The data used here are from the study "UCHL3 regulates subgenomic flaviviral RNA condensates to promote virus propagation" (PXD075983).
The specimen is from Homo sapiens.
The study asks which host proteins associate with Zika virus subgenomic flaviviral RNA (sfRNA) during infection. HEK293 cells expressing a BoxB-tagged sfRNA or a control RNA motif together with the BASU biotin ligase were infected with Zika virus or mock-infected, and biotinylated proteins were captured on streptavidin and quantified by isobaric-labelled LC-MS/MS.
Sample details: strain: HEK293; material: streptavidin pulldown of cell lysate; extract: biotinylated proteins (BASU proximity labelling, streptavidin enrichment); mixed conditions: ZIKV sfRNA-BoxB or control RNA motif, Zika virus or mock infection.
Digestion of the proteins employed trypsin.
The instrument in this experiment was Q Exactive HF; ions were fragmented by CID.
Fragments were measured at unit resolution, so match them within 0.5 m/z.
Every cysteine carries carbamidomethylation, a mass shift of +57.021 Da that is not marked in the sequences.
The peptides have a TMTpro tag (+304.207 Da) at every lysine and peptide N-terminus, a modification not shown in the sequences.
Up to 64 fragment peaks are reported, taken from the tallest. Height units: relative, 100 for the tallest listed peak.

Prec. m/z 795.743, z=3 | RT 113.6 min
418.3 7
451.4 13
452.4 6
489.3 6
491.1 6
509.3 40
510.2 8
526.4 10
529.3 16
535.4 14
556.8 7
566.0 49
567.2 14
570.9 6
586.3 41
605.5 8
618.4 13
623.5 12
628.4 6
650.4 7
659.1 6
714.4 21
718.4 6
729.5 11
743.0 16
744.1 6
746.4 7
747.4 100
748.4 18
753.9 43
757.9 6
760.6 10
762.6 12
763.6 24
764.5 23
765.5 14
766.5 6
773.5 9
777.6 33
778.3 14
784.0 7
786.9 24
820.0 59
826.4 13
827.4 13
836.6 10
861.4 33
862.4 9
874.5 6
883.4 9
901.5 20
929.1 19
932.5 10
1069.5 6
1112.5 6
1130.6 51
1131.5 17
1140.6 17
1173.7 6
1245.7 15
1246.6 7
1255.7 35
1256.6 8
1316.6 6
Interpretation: ALEEPGPAADPTAFQGPWAR
Conf.: firm
PTMs: only the fixed ones
Calculated monoisotopic mass: 2384.2085 Da
Protein match: Dynein axonemal assembly factor 5 (DNAAF5, Q86Y56)
Order not shown by the fragments: A1-L2, P5-G6, P7-A8, P11-T12, P17-R20
Peak assignments: b6^2 at 451.4, b2 at 489.3, y4 at 529.3, y10-H2O^2 at 556.8, y10^2 at 566.0, y5 at 586.3, b3 at 618.4, y11^2 at 623.5, b10^2 at 628.4, y6 at 714.4, b12-H2O^2 at 718.4, y14^2 at 743.0, b4 at 747.4, b4 isotope at 748.4, b13-H2O^2 at 753.9, y16^2 at 820.0, b5-H2O at 826.4, b14^2 at 836.6, y7 at 861.4, y7 isotope at 862.4, b6-H2O at 883.4, b6 at 901.5, b16^2 at 929.1, y8 at 932.5, b8 at 1069.5, y10 at 1130.6, y10 isotope at 1131.5, b9 at 1140.6, y11 at 1245.7, y11 isotope at 1246.6, b10 at 1255.7, b10 isotope at 1256.6, y12 at 1316.6